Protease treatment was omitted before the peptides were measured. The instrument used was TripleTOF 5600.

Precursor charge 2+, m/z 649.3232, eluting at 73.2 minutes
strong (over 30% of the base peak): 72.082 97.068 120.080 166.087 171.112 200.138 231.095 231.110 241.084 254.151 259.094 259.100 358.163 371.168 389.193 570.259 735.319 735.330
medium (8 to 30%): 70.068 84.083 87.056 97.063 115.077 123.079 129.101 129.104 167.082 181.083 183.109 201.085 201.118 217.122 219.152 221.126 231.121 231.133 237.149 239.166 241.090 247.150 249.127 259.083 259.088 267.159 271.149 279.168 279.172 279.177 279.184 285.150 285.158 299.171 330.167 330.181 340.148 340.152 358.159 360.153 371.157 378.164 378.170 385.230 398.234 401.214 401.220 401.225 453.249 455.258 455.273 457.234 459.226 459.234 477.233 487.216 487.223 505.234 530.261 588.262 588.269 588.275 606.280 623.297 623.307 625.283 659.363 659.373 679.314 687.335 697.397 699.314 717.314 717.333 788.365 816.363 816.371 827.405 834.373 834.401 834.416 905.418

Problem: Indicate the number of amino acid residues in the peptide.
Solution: Length: 11 residues.

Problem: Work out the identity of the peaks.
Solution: y1 166.087 | y2 279.172 | b2 259.094 | b3 358.159 | b4 505.234 | b5 606.280 | b6 735.319 | b7 834.401 | b8 905.418 | b2-H2O 241.084 | b3-H2O 340.152 | b4-H2O 487.216 | b5-H2O 588.269 | b6-H2O 717.314 | b7-H2O 816.371 | a2 231.095 | a3 330.167 | a4 477.233 | VAN internal 285.158 | ANL internal 299.171 | FTE internal 378.170 | immonium V 72.082 | immonium N 87.056 | immonium F 120.080

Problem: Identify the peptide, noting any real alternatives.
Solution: EEVFTEVANLF (prob. 0.99)

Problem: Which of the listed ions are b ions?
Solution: b2, b3, b4, b5, b6, b7 and b8.

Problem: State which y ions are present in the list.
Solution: y1 and y2.